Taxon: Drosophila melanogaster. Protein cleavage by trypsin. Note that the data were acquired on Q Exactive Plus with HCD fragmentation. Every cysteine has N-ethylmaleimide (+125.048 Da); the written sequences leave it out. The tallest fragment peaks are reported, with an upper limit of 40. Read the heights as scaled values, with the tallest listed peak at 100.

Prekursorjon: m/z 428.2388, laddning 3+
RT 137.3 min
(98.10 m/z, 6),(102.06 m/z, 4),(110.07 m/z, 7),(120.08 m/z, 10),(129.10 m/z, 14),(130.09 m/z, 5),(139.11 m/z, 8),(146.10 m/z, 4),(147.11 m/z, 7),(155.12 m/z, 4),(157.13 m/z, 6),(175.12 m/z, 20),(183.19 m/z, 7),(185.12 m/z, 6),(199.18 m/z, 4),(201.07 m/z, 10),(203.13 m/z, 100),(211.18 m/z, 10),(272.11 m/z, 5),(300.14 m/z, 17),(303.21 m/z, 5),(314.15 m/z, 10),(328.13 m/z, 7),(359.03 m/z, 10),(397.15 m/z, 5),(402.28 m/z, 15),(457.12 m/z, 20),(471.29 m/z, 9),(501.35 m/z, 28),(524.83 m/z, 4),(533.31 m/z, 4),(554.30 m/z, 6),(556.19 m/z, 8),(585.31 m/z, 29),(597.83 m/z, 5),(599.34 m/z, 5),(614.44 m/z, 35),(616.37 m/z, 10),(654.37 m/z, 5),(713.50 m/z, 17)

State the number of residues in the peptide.
It has 9 residues.

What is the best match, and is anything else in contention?
1. ICCVIVVKR, very high

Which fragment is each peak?
  614.44 y5
  585.31 y8^2
  501.35 y4
  175.12 y1
  713.50 y6
  402.28 y3
  314.15 a2
  471.29 y7^2
  556.19 CCV internal
  303.21 y2

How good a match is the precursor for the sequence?
A theoretical m/z of 428.2385 puts the error at +0.6 ppm.

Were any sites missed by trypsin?
The enzyme failed to cut after K8, giving a count of 1.

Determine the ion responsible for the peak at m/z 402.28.
m/z 402.28 is identified as y3, representing the last 3 residues (VKR), charge 1+.